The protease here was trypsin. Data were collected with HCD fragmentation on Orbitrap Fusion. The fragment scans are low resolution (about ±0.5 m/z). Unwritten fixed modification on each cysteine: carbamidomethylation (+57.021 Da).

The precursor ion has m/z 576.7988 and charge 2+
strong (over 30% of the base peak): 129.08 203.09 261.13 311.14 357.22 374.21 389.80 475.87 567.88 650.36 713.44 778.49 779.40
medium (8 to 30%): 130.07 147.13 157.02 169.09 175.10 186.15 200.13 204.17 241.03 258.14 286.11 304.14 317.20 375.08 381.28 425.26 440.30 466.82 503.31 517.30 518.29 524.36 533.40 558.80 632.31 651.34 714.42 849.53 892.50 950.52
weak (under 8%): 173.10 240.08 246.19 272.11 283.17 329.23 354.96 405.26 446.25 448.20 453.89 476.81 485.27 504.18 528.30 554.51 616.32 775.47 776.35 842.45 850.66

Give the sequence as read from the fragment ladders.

Precursor at m/z 576.7988 and 2+, hence neutral mass 1151.583 Da.

y series, read from the C-terminus, starting from water plus a proton (19.018):
y1 147.13: +128.11 = K/Q
y2 204.17: +57.04 = G
y3 261.13: +56.96 = G
y4 374.21: +113.08 = L/I
y6 650.36: +276.15 = possibly E + F, or E + M(+15.99), or L/I + Y
y7 778.49: +128.13 = K/Q
y8 849.53: +71.04 = A
y9 950.52: +100.99 = T
Interval from the last y ion to the full peptide (MH+): 202.07 = possibly A + M, or D + S, or T + T

The b series goes from the N-terminus, and its starting value is a proton (1.007):
b2 203.09: +202.08 = possibly A + M, or D + S, or T + T
b3 304.14: +101.05 = T
b? 892.50: +588.36 = a gap of unknown composition
Taking water and the last b ion from MH+ leaves 242.08 = possibly E + L/I, or K/Q + N

From these steps alone: <202.08>TA(K/Q)<276.15>LGG(K/Q). I and L are not distinguished.

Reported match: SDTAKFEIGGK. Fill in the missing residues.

202.08 Da is SD, whose residues add up to 202.059.
276.15 Da is FE, whose residues add up to 276.111.
Total: 1151.582 Da calculated, 1151.583 Da from the precursor.

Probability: 0.99
Peak labels:
ion	m/z
y1+	147.13
y2+	204.17
y3+	261.13
y4+	374.21
y6+	650.36
y7+	778.49
y7++	389.80
y8+	849.53
y8++	425.26
y9+	950.52
y9++	475.87
y10++	533.40
b2+	203.09
b3+	304.14
b8+	892.50
y1-H2O+	129.08
y2-H2O+	186.15
b3-H2O+	286.11
b6-H2O+	632.31
a2+	175.10
b4-H2O+ or y4-NH3+	357.22
y5+ or b5+	503.31
prec-H2O++	567.88
y6+ isotope	651.34
y8+ isotope	850.66